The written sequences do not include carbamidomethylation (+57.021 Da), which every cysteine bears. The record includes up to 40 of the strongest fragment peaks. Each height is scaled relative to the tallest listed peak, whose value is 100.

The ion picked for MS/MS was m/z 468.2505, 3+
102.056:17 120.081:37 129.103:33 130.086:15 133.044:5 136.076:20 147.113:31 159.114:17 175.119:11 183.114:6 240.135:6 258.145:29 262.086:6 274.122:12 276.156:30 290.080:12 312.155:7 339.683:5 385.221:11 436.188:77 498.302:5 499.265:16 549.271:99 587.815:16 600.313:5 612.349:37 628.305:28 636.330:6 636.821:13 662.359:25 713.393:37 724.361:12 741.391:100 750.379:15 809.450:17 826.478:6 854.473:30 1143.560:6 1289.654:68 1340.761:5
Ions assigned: 102.056 [Imm-E], 129.103 [y1-H2O], 130.086 [y1-NH3], 133.044 [Imm-C(cam)], 147.113 [y1], 258.145 [y2-H2O], 262.086 [int CE-CO], 274.122 [int LC], 276.156 [y2], 290.080 [int CE], 385.221 [b3], 436.188 [y3], 498.302 [b4], 499.265 [int DRLN], 549.271 [y4], 587.815 [y9(2+)], 612.349 [b5], 636.330 [y10-H2O(2+)], 636.821 [y10-NH3(2+)], 662.359 [y5], 713.393 [a6], 724.361 [b6-NH3], 741.391 [b6], 826.478 [a7], 854.473 [b7], 1289.654 [y10]
Proposed peptides: {"IDRLNELLCEK": "99%"}
PTMs: only the fixed ones
Formula: C59H103N17O20S
Precursor error: +0.8 ppm
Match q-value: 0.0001

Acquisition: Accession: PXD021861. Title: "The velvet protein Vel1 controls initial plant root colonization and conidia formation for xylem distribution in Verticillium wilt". Sample: Verticillium dahliae JR2. Recorded for this sample: strain: JR2; material: mycelium; medium: potato dextrose medium; time: 72 h growth; extract: GFP-Trap affinity pull-down. The enzyme used for digestion was trypsin. Analysis was carried out on Q Exactive HF. Charge deconvolution was applied to those fragments whose charge was readable.